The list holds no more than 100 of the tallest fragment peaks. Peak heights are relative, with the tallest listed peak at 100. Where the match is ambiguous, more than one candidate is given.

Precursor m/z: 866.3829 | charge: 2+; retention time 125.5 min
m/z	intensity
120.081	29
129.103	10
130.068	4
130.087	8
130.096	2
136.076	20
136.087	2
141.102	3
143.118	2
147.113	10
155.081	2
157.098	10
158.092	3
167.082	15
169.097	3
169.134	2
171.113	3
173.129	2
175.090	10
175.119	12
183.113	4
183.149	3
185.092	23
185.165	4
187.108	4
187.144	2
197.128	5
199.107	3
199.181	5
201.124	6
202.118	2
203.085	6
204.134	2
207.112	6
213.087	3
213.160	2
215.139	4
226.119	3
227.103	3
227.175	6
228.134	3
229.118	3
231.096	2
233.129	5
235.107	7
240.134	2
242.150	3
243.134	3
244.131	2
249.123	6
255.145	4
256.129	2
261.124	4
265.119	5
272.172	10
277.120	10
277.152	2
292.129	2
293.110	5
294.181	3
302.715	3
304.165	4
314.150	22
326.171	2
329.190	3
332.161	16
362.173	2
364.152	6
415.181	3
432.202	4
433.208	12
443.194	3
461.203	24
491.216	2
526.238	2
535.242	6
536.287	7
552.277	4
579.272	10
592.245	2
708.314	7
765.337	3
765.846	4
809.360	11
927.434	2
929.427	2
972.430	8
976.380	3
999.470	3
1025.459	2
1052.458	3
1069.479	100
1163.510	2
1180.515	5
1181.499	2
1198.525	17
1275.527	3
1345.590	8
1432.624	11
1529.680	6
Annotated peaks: y1 at 175.119 | y2 at 272.172 | y3 at 432.202 | y4 at 579.272 | y5 at 708.314 | y6 at 809.360 | y7 at 972.430 | y8 at 1069.479 | y8^2 at 535.242 | y9 at 1198.525 | y10 at 1345.590 | y11 at 1432.624 | y12 at 1529.680 | y12^2 at 765.337 | b2 at 203.085 | y1-NH3 at 158.092 | y2-NH3 at 255.145 | y3-NH3 at 415.181 | y8-NH3 at 1052.458 | y8-H2O^2 at 526.238 | y9-H2O at 1180.515 | y9-NH3 at 1181.499 | a2 at 175.090 | internal AP-CO at 141.102 | internal PS-CO at 157.098 | internal PS-H2O at 167.082 | internal AP at 169.097 | internal PS at 185.092 | internal EP-CO at 199.107 | internal SF-CO at 207.112 | internal TE-H2O at 213.087 | internal EP at 227.103 | internal TE at 231.096 | internal PY-CO at 233.129 | internal SF at 235.107 | internal FE-CO at 249.123 | internal APS at 256.129 | internal PY at 261.124 | internal YT at 265.119 | internal FE at 277.120 | internal PSF-H2O at 314.150 | internal PSF at 332.161 | internal PYT at 362.173 | internal SFE at 364.152 | internal PSFE at 461.203 | internal EPYT at 491.216 | immonium F at 120.081 | immonium Y at 136.076 | y12^2 isotope at 765.846
Match: MAPSFEPYTEFC[Carbamidomethyl]PR, 99%
Modified residues: carbamidomethylation on C12
Theoretical neutral mass: 1730.7433 Da
Mass error: +4.6 ppm
Explained intensity: 73%
Bond coverage: 12 of 13
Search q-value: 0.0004
Protein: LITAF domain-containing protein (CELE_Y37D8A.6, Q9XWW3)
Precursor neutral mass: 1730.751 Da
Order not fixed by the main ion series: M1-A2

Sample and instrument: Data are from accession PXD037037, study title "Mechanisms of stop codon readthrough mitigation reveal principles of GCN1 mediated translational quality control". Organisms in this study: Caenorhabditis elegans and Homo sapiens. Proteins were proteolysed with trypsin. Tandem mass spectra were obtained on Q Exactive HF by means of HCD fragmentation.